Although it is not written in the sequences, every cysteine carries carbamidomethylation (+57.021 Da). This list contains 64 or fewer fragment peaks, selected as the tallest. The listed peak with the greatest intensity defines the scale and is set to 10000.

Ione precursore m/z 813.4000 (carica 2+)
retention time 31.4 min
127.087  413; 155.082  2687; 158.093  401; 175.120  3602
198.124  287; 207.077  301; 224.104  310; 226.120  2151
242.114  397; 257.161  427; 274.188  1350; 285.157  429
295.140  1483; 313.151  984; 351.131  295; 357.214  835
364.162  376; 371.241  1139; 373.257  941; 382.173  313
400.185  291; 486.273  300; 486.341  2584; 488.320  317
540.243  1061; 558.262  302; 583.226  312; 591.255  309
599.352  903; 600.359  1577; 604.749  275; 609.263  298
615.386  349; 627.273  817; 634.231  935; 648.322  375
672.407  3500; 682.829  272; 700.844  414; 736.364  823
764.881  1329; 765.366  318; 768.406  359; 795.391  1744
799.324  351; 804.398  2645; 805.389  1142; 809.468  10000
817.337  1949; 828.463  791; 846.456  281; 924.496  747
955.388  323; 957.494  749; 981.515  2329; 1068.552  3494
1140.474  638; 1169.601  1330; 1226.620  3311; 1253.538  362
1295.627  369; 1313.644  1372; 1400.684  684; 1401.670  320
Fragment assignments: a2 at 127.087, b2 at 155.082, y1-NH3 at 158.093, y1 at 175.120, a3 at 198.124, b3 at 226.120, y2-NH3 at 257.161, y2 at 274.188, a4 at 285.157, b4-H2O at 295.140, b4 at 313.151, y3 at 373.257, b5-H2O at 382.173, b5 at 400.185, y4 at 486.341, b7-H2O at 540.243, y5 at 615.386, b14 2+ at 627.273, y13-H2O 2+ at 648.322, y6 at 672.407, y14 2+ at 700.844, y15 2+ at 736.364, y16 2+ at 764.881, b10-H2O at 799.324, prec-H2O 2+ at 804.398, y7 at 809.468, b10 at 817.337, y8 at 924.496, y9 at 981.515, y10 at 1068.552, b13 at 1140.474, y11 at 1169.601, y12 at 1226.620, b14 at 1253.538, y13-H2O at 1295.627, y13 at 1313.644, y14 at 1400.684
Assignment: PGASSGTSGDHGELVVR (confident)
PTMs: none; Chemical formula: C66H108N22O26; Calculated mass: 1624.7805 Da; Error: +3.0 ppm; Backbone bonds with an ion: 16 of 16; Protein's organism: Homo sapiens; Neutral mass: 1624.785 Da; Residues the ladder does not order: none

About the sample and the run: This sample is of Homo sapiens origin. Fragmentation was carried out by HCD.